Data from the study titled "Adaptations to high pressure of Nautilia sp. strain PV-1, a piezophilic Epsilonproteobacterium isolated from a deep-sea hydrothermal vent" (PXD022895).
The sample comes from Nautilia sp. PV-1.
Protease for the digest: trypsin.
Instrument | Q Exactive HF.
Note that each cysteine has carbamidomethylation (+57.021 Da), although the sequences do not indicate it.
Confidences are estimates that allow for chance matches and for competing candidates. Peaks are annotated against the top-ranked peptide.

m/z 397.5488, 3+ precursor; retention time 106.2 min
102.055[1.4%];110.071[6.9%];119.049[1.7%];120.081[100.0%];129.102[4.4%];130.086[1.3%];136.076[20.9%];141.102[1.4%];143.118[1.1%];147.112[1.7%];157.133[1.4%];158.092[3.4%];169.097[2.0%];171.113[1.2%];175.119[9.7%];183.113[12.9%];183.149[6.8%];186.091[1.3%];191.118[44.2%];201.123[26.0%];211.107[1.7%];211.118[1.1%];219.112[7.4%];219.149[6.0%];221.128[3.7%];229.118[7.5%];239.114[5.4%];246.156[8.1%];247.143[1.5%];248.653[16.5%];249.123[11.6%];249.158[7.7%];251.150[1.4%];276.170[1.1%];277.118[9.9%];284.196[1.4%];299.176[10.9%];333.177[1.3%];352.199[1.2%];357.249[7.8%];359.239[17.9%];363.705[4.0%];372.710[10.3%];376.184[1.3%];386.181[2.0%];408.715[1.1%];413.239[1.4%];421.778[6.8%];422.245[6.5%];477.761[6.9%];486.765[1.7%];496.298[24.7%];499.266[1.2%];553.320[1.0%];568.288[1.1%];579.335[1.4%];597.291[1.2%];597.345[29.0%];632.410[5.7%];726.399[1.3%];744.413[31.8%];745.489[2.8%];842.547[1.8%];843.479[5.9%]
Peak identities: [(120.081, "imm. F"), (191.118, "a2"), (744.413, "y6"), (597.345, "y5"), (201.123, "internal EV-28"), (496.298, "y4"), (359.239, "y3"), (248.653, "y4^2"), (249.123, "internal FT"), (299.176, "y5^2"), (372.710, "y6^2"), (277.118, "internal FE"), (175.119, "y1"), (246.156, "y2"), (229.118, "internal EV"), (219.112, "b2"), (110.071, "imm. H"), (477.761, "y8-18^2"), (422.245, "y7^2"), (219.149, "internal VF-28"), (843.479, "y7"), (239.114, "internal TH"), (363.705, "y6-18^2"), (221.128, "internal FT-28"), (158.092, "y1-17"), (386.181, "internal FTH"), (211.107, "internal EV-18"), (486.765, "y8^2"), (247.143, "internal VF"), (251.150, "internal HL"), (102.055, "imm. E"), (579.335, "y5-18"), (413.239, "y7-18^2"), (726.399, "y6-18"), (376.184, "internal FEV"), (352.199, "internal THL"), (499.266, "internal FTHL"), (211.118, "internal TH-28")]
Leading candidate: AFEVFTHLAR (secure, 99%)
PTMs: none
Formula: C56H83N15O14
Backbone bonds with an ion: 8 of 9
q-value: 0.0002
Protein: Two-component regulator (NAMH_0204, B9L7M0)
Position in protein: 151-160
Order not fixed by the main ion series: A1-F2